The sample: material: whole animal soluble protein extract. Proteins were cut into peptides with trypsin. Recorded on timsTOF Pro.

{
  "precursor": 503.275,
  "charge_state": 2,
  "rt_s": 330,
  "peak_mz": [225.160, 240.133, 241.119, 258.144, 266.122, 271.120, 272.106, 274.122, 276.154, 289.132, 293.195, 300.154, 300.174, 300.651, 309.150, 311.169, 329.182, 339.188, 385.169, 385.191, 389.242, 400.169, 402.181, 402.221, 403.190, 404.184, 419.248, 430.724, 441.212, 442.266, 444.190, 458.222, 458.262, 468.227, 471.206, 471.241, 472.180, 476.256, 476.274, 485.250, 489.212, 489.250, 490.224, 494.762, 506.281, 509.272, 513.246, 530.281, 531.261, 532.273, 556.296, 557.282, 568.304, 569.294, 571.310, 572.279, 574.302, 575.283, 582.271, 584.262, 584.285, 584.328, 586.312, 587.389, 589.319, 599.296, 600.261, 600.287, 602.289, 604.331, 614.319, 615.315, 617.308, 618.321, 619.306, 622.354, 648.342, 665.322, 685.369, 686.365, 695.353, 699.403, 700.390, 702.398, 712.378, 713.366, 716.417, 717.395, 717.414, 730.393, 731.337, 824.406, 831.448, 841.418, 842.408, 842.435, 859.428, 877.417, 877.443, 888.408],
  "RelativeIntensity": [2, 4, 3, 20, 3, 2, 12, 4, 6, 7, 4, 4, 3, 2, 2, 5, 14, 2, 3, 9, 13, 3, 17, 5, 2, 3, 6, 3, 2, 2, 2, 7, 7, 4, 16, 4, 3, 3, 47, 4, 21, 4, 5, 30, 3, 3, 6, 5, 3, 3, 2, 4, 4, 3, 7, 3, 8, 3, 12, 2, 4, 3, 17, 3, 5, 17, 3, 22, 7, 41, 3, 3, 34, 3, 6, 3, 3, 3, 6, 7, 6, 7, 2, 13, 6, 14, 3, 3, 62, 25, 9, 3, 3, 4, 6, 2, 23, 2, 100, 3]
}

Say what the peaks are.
[(276.154, "y2 +EK"), (389.242, "y3 +L"), (476.274, "y4 +S"), (604.331, "y5 +Q"), (717.414, "y6 +L"), (877.443, "y7 +C(+57.02)"), (289.132, "b2 +KC(+57.02)"), (402.221, "b3 +L"), (530.281, "b4 +Q"), (617.308, "b5 +S"), (730.393, "b6 +L"), (859.428, "b7 +E"), (258.144, "y2-H2O"), (458.262, "y4-H2O"), (586.312, "y5-H2O"), (699.403, "y6-H2O"), (700.390, "y6-NH3"), (271.120, "b2-H2O"), (272.106, "b2-NH3"), (385.191, "b3-NH3"), (513.246, "b4-NH3"), (599.296, "b5-H2O"), (600.287, "b5-NH3"), (300.154, "b5-H2O++"), (712.378, "b6-H2O"), (713.366, "b6-NH3"), (841.418, "b7-H2O"), (842.408, "b7-NH3"), (702.398, "a6"), (494.762, "parent-NH3++"), (274.122, "int C(+57.02)L"), (311.169, "int LQS-H2O"), (329.182, "int LQS"), (402.181, "int C(+57.02)LQ"), (442.266, "int LQSL"), (458.222, "int QSLE"), (489.212, "int C(+57.02)LQS")]

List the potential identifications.
KC(+57.02)LQSLEK
Confidence: very high

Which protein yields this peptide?
Small ribosomal subunit protein eS19 (EDS130_LOCUS29095, A0A815BNM9, Adineta ricciae), residues 106 to 113 (other genes whose proteins hold it: 7).

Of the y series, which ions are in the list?
y2, y3, y4, y5, y6 and y7.

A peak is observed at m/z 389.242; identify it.
m/z 389.242 is identified as y3, representing the last 3 residues (LEK), charge 1+.